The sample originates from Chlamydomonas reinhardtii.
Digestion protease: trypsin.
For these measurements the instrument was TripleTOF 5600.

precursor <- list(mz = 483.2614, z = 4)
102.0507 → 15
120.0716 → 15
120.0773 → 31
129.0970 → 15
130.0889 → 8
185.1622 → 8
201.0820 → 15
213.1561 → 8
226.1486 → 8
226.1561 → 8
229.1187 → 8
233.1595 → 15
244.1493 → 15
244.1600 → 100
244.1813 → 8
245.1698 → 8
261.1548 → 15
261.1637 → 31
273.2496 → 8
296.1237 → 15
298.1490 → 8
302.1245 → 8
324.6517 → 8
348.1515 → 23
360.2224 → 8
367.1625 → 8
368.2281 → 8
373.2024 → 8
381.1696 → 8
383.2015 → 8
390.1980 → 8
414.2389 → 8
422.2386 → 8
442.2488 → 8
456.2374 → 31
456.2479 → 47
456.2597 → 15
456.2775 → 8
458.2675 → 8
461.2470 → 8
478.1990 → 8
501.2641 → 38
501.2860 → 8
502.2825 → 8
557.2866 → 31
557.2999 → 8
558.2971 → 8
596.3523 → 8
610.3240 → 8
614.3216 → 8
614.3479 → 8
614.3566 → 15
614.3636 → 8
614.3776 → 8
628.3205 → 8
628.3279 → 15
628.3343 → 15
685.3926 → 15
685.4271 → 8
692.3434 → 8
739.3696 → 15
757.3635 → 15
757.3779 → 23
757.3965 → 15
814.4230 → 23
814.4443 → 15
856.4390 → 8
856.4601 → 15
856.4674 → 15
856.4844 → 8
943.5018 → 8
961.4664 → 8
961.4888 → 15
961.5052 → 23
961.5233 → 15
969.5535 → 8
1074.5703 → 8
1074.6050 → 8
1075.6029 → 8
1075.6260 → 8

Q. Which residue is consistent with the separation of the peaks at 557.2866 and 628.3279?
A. The two peaks differ by 71.0413; this matches alanine (A), residue mass 71.0371.

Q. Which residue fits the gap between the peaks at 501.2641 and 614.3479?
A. The spacing of 113.0838 matches leucine or isoleucine (L/I), whose residue mass is 113.0841.

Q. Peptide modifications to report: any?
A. No modifications to list.

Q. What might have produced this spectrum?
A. KIGDSLAEFLVEATPDPK 99%

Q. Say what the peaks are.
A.
456.2479 y4
501.2641 b5
557.2866 y5
348.1515 AEF internal
757.3779 y7
814.4230 b8
961.5052 b9
628.3279 y6
685.3926 b7
739.3696 y7-H2O
130.0889 y1-NH3
226.1561 y2-H2O
390.1980 EFL internal
414.2389 b4
610.3240 y6-H2O
614.3216 y11-H2O++
614.3479 b6
856.4390 y8
943.5018 b9-H2O
1074.5703 b10

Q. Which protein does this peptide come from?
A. Sedoheptulose-1,7-bisphosphatase, chloroplastic (CSBP, P46284), residues 74 to 91; it is shared, with other genes numbering 2.

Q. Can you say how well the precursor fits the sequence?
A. Theoretical m/z = 483.2597, thus error = +3.6 ppm.